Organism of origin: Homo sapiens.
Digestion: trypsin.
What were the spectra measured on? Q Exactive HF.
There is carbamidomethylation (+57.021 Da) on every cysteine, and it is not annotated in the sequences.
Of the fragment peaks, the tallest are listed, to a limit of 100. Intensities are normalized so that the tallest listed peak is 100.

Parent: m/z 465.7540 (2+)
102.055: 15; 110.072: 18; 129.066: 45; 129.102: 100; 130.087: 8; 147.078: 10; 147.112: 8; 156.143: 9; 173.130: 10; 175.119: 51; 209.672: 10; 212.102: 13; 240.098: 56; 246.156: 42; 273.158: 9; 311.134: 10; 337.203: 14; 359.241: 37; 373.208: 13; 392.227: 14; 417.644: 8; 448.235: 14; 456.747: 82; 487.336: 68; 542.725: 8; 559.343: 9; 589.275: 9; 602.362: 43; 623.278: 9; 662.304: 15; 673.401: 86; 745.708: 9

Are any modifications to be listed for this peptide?
Nope.

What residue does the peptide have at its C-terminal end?
Residue: arginine (R).

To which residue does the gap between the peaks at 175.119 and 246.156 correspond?
Here the gap is 71.037, a match for alanine (A) with its residue mass of 71.037.

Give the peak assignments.
673.401 [y6], 456.747 [prec-18^2+], 487.336 [y4], 240.098 [b2-18], 175.119 [y1], 602.362 [y5], 246.156 [y2], 359.241 [y3], 102.055 [a1], 337.203 [y6^2+], 392.227 [y7-18^2+], 311.134 [b3-18]

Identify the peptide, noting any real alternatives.
EQADKLAR
Reliability: 99%
Lower-ranked matches: none found

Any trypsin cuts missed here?
1 missed: after K5.

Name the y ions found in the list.
y1, y2, y3, y4, y5 and y6.

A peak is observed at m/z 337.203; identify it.
At m/z 337.203: y6^2+, corresponding to the last 6 residues (ADKLAR), charge 2+.